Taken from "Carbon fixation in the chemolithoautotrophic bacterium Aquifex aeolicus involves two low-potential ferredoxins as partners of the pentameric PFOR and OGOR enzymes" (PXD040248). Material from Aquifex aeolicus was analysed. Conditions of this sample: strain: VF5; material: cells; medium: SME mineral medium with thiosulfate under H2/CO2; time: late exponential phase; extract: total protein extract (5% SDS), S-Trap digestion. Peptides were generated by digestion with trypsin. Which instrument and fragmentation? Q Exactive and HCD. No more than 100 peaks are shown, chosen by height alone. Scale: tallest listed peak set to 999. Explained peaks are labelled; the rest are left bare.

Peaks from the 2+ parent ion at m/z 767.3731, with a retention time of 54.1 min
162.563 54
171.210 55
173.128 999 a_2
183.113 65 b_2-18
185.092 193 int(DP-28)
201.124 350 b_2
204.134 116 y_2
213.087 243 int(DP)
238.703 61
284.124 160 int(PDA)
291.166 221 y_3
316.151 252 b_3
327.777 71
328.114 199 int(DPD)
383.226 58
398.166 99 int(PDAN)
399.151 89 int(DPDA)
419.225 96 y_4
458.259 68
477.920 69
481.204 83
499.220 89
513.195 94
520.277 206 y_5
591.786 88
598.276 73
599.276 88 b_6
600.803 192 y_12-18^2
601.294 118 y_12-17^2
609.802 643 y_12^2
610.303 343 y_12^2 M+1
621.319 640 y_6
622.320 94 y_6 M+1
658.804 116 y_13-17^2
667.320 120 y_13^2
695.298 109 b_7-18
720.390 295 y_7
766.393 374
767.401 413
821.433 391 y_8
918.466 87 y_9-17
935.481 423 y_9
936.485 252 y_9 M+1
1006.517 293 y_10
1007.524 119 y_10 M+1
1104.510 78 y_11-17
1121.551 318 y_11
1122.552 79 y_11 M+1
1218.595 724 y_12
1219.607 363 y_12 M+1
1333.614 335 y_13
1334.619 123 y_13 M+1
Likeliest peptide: SIDPDANTVTTQSGK
Match confidence: 0.99
PTMs: none | Chemical formula: C62H104N18O27 | Precursor mass error: -0.1 ppm | Share of listed intensity explained: 85% | Cleavages seen: 12 of 14 | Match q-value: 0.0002 | Protein match: Sulfide-quinone reductase (sqr, O67931) | Cleavage: one end was not made by the enzyme | Order not shown by the fragments: S1-I2, G14-K15